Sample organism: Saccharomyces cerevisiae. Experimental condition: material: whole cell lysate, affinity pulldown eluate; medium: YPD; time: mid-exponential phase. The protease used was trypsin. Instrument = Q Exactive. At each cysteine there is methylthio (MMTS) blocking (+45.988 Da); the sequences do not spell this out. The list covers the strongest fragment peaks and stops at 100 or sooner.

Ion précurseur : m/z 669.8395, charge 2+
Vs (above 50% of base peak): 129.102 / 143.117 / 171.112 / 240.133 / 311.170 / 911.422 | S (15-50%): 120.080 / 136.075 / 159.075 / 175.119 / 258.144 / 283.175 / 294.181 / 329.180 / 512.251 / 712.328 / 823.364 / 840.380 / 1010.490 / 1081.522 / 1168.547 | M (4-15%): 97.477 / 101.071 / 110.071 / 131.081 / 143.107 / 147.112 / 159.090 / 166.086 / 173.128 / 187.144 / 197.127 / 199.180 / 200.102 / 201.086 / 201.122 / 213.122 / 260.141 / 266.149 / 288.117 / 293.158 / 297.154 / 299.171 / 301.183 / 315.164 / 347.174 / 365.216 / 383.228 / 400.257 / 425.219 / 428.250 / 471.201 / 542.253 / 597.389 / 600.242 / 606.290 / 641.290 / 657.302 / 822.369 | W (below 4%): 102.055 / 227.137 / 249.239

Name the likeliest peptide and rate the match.
GLSAVAQAESMKF 99%

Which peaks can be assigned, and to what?
101.071: Q immonium | 102.055: E immonium | 120.080: F immonium | 131.081: int. SA-CO | 143.117: a2 | 159.075: int. SA | 166.086: y1 | 171.112: b2 | 173.128: int. LS-CO | 200.102: int. AQ | 201.086: int. AE | 201.122: int. LS | 240.133: b3-H2O | 258.144: b3 | 260.141: int. MK | 288.117: int. AES | 294.181: y2 | 299.171: int. VAQ | 301.183: a4 | 311.170: b4-H2O | 329.180: b4 | 347.174: int. SMK | 425.219: y3 | 428.250: b5 | 512.251: y4 | 641.290: y5 | 712.328: y6 | 822.369: y7-H2O | 823.364: y7-NH3 | 840.380: y7 | 911.422: y8 | 1010.490: y9 | 1081.522: y10 | 1168.547: y11

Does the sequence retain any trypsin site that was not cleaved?
Yes; the enzyme missed 1, after K12.